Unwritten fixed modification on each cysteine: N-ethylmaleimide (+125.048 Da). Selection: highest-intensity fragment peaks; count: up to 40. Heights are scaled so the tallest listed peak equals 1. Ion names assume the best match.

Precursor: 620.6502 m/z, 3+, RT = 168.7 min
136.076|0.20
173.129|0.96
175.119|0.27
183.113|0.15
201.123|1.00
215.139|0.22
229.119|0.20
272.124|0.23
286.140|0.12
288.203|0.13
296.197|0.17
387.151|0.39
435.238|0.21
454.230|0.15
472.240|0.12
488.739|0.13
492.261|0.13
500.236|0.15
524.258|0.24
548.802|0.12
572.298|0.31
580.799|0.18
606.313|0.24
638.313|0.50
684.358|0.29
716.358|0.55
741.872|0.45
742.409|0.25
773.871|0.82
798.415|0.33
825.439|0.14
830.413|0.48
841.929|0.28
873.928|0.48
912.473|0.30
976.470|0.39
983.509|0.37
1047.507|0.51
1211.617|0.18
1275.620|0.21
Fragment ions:
b2: 201.12
a2: 173.13
y14^2: 773.87
y13^2: 716.36
y9: 1047.51
y11^2: 638.31
y15^2: 830.41
y16^2: 873.93
y14-CH4SO^2: 741.87
internal-DGVD: 387.15
y8: 976.47
y9-CH4SO: 983.51
y15-CH4SO^2: 798.42
y4: 572.30
y8-CH4SO: 912.47
y13-CH4SO^2: 684.36
y16-CH4SO^2: 841.93
y1: 175.12
y6: 742.41
y11-CH4SO^2: 606.31
y9^2: 524.26
internal-DGV: 272.12
y3: 435.24
y11: 1275.62
internal-ID: 229.12
y10^2: 580.80
y11-CH4SO: 1211.62
b3-H2O: 296.20
b2-H2O: 183.11
y7-CH4SO: 825.44
y8^2: 488.74
y2: 288.20
y9-CH4SO^2: 492.26
internal-IDG: 286.14
y10-CH4SO^2: 548.80
Best hit: ISIDGVDIASM[Oxidation]GLHM[Oxidation]LR
How sure: 99%
Modified residues: oxidation on M11 and oxidation on M15 | Calculated monoisotopic mass: 1858.9281 Da | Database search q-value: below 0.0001 | Protein match: ABC-type glutathione-S-conjugate transporter (MRP, Q7KTC0) | Species: Drosophila melanogaster | Observed mass: 1858.929 Da | Order not shown by the fragments: G5-V6, S10-M11, G12-L13

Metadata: Source species: Drosophila melanogaster. Sample details: strain: S2R+; material: cells; genotype: control knockdown (lacZ dsRNA). The digest was prepared with trypsin. The instrument in this experiment was Q Exactive Plus; ions were fragmented by HCD.